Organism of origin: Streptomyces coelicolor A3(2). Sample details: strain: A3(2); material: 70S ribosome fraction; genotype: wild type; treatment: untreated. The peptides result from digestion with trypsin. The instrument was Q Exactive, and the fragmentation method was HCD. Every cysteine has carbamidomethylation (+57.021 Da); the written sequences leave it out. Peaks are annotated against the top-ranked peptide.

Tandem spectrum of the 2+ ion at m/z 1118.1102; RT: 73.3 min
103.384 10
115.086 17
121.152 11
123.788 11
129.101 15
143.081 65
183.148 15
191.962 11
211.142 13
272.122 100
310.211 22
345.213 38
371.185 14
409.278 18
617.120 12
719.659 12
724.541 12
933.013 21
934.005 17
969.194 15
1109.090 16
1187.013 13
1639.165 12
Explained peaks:
ion	m/z
b3	272.122
b2	143.081
y3	345.213
int. VPI	310.211
y18^2+	933.013
int. VPIV	409.278
a2	115.086
precursor-H2O^2+	1109.090
int. PI-CO	183.148
y1-H2O	129.101
b4	371.185
int. PI	211.142
Ranked matches: {"AAEVPIVVAVNKIDVEGADPTK": "about even"}
Observed mass: 2234.206 Da